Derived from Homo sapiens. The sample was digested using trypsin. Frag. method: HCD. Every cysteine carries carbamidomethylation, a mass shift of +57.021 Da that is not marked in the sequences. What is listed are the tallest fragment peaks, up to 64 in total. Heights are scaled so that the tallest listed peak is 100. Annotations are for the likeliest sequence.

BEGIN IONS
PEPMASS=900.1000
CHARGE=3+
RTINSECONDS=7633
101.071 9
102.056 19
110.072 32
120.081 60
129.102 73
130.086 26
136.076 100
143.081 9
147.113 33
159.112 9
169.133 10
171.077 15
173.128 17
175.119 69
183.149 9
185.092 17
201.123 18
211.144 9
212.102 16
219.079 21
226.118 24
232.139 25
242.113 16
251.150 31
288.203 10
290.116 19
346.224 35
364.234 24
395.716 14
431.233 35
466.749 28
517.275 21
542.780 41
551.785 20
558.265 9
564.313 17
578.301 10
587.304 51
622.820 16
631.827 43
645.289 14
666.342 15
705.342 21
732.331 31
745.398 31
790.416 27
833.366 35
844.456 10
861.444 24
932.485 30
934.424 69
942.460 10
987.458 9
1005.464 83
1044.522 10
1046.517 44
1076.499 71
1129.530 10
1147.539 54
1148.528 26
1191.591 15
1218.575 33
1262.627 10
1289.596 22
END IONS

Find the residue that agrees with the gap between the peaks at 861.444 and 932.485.
A difference of 71.041 is observed; it matches alanine (A), residue mass 71.037.

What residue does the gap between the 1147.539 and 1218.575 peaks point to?
The interval measures 71.036 and matches alanine (A), residue mass 71.037.

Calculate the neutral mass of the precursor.
2697.278 Da, which is the difference m/z − 1.00728 multiplied by 3.

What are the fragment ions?
ion	m/z
y1	175.12
y2	232.14
y4	558.27
y5	645.29
y6	732.33
y7	833.37
y8	934.42
y9	1005.46
y10	1076.50
y11	1147.54
y12	1218.58
y13	1289.60
b2	251.15
b3	364.23
b8	790.42
b8++	395.72
b9	861.44
b9++	431.23
b10	932.49
b10++	466.75
b11++	517.28
b13	1191.59
b14	1262.63
b14++	631.83
b15++	705.34
y9-H2O	987.46
y11-H2O	1129.53
b3-H2O	346.22
b12-H2O++	551.79
b13-H2O++	587.30
b14-H2O++	622.82
internal AA	143.08
internal LP-CO	183.15
internal LP	211.14
internal PN	212.10
internal AM(ox)	219.08
internal AAM(ox)	290.12
immonium H	110.07
immonium Y	136.08

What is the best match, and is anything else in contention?
HLLPNSGAAATSAAM(ox)AAAAATTSSYYGR
Assignment confidence: 99%
Lower-ranked matches: n/a

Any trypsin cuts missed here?
Zero missed sites.

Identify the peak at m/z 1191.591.
The peak at m/z 1191.591 belongs to b13, i.e. the first 13 residues (HLLPNSGAAATSA), charge 1+.

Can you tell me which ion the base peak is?
m/z 136.076 is identified as immonium Y, representing the immonium ion of tyrosine.